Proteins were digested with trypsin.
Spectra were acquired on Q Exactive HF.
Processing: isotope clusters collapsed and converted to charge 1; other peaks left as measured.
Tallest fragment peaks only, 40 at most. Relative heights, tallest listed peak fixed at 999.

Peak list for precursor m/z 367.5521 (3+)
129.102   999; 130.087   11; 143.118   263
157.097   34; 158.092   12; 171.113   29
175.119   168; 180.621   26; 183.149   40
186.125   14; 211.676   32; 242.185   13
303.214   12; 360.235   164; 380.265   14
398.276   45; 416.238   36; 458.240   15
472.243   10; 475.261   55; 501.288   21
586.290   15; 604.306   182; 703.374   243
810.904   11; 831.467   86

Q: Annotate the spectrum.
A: [(175.119, "y1 +R"), (303.214, "y2 +K"), (360.235, "y3 +G"), (180.621, "y3(2+)"), (475.261, "y4 +D"), (604.306, "y5 +E"), (703.374, "y6 +V"), (831.467, "y7 +K"), (416.238, "y7(2+)"), (501.288, "y9(2+) +GI"), (157.097, "b2 +VG"), (398.276, "b4 +IK"), (158.092, "y1-17"), (458.240, "y4-17"), (586.290, "y5-18"), (380.265, "b4-18"), (129.102, "a2"), (242.185, "a3"), (143.118, "GI-28 internal"), (171.113, "GI internal"), (186.125, "GK internal"), (472.243, "KVED internal")]

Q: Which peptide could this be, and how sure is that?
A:
1) VGIKVEDGKR (confidence 99%)

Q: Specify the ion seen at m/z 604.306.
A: m/z 604.306 is assigned as y5, that is, the last 5 residues (EDGKR), charge 1+.

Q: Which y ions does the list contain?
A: y1, y2, y3, y4, y5, y6, y7 and y9.

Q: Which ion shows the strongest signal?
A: Ion: a2. m/z: 129.102. Corresponds to the first 2 residues (VG), charge 1+, minus CO.